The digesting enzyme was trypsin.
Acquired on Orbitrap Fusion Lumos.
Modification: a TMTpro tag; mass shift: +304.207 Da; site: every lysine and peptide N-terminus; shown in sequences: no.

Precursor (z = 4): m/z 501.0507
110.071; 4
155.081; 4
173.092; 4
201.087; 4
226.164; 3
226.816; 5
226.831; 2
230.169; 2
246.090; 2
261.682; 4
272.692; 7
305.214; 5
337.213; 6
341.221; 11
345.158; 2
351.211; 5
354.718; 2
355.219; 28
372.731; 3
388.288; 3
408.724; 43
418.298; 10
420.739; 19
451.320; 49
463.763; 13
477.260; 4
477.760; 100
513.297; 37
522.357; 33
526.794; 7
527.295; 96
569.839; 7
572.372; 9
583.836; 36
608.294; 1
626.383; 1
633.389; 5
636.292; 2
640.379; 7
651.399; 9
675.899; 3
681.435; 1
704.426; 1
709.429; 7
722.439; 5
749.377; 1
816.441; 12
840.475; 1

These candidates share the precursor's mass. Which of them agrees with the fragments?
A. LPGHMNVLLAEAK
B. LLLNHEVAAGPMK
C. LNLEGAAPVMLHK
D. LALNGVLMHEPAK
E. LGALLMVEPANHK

A. Matched b and y ions: 17 for A, 4 for B, 3 for C, 5 for D and 3 for E.

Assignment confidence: 99%
Marked peaks: 110.071 (H immonium); 155.081 (internal-PG); 173.092 (internal-AE-CO); 201.087 (internal-AE); 226.164 (y1^2); 246.090 (internal-MN); 261.682 (y2^2); 305.214 (cleaved tag); 345.158 (internal-MNV); 355.219 (b4^2); 418.298 (b1); 420.739 (b5^2); 451.320 (y1); 477.760 (b6^2); 522.357 (y2); 527.295 (b7^2); 572.372 (b3); 583.836 (b8^2); 633.389 (y3-H2O); 636.292 (internal-PGHMNV); 640.379 (b9^2); 651.399 (y3); 675.899 (b10^2); 681.435 (a4); 704.426 (y4-H2O); 709.429 (b4); 722.439 (y4); 840.475 (b5)